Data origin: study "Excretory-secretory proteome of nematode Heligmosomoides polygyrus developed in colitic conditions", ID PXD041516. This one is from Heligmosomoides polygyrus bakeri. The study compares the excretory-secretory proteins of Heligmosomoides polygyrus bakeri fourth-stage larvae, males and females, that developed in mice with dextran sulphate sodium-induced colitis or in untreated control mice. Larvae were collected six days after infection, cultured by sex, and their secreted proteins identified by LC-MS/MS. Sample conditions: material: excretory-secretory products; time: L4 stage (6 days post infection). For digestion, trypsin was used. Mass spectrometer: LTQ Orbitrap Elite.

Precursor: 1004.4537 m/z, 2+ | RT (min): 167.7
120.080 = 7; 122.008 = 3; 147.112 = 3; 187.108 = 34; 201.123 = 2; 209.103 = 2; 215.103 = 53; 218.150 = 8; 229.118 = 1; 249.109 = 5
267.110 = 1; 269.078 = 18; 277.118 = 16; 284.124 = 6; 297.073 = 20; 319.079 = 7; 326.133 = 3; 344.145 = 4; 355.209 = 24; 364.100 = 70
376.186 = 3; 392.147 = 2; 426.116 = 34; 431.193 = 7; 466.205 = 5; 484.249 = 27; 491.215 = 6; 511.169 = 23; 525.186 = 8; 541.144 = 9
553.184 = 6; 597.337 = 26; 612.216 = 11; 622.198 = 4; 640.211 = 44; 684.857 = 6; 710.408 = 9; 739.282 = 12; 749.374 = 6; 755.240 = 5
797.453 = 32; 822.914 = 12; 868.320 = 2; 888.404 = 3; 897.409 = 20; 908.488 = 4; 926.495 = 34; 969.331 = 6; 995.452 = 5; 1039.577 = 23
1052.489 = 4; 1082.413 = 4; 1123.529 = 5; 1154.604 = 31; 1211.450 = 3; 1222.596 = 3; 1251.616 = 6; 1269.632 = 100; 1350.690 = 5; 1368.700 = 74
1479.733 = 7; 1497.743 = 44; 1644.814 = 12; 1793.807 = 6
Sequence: DVC(mmts)FEVDDLESIIEHAK 99%
PTMs: methylthio (MMTS) blocking on C3 | Elemental formula: C86H134N20O31S2 | Calculated mass: 2006.8965 Da | Cleavages seen: 14 of 16 | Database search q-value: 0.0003 | Protein: 4-hydroxyphenylpyruvate dioxygenase (HPBE_LOCUS8849, A0A183FN18) | Taxon: Heligmosomoides polygyrus | Precursor neutral mass: 2006.893 Da
Ion assignments: 120.080 (imm. F); 147.112 (y1); 187.108 (a2); 201.123 (y2-17); 209.103 (int. HA); 215.103 (b2); 218.150 (y2); 229.118 (int. EV); 267.110 (int. EH); 269.078 (int. C(mmts)F-28); 277.118 (int. FE); 297.073 (int. C(mmts)F); 326.133 (int. EVD-18); 344.145 (int. EVD); 355.209 (y3); 364.100 (b3); 376.186 (int. FEV); 426.116 (int. C(mmts)FE); 484.249 (y4); 491.215 (int. FEVD); 511.169 (b4); 525.186 (int. VC(mmts)FE); 597.337 (y5); 612.216 (a5); 622.198 (b5-18); 640.211 (b5); 684.857 (y12(2+)); 739.282 (b6); 749.374 (y13(2+)); 797.453 (y7); 822.914 (y14(2+)); 888.404 (y15-18(2+)); 897.409 (y15(2+)); 908.488 (y8-18); 926.495 (y8); 969.331 (b8); 995.452 (precursor-18(2+)); 1039.577 (y9); 1082.413 (b9); 1154.604 (y10); 1211.450 (b10); 1251.616 (y11-18); 1269.632 (y11); 1350.690 (y12-18); 1368.700 (y12); 1479.733 (y13-18); 1497.743 (y13); 1644.814 (y14); 1793.807 (y15)